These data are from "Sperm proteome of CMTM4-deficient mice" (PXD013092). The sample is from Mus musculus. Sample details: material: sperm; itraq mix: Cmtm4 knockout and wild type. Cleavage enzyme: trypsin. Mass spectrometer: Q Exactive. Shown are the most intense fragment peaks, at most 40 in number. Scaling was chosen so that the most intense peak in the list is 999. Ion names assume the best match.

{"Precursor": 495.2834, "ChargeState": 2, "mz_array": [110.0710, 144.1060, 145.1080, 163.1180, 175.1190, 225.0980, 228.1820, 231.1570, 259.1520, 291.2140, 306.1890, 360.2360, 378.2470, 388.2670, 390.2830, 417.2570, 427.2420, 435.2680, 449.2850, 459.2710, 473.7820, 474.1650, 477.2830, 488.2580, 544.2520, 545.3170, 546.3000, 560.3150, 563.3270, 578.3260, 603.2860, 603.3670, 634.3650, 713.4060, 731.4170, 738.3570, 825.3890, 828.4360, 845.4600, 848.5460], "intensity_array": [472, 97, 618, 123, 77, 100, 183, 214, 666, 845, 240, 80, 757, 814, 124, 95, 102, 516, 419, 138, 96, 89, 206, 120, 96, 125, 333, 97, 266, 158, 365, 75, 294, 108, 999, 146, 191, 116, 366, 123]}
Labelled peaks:
731.42: y6+
291.21: y1+
378.25: y2+
259.15: b1+
145.11: intact tag
435.27: y3+
546.30: y4-NH3+
634.37: y5+
563.33: y4+
231.16: a1+
545.32: y4-H2O+
713.41: y6-H2O+
427.24: b3+
417.26: y3-H2O+
360.24: y2-H2O+
Proposed peptides: {"(+144.10)-NPAQGSK(+144.10)": "secure"}
Molecular formula: C36[13C]6H72N12[15N]2O13
Monoisotopic mass: 988.5545 Da
Backbone bonds with an ion: 6 of 6
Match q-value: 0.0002
Source protein: Pyrroline-5-carboxylate reductase 2 (Pycr2, Q922Q4)
Location: 312-318
Taxon: Mus musculus
Order taken from the database: none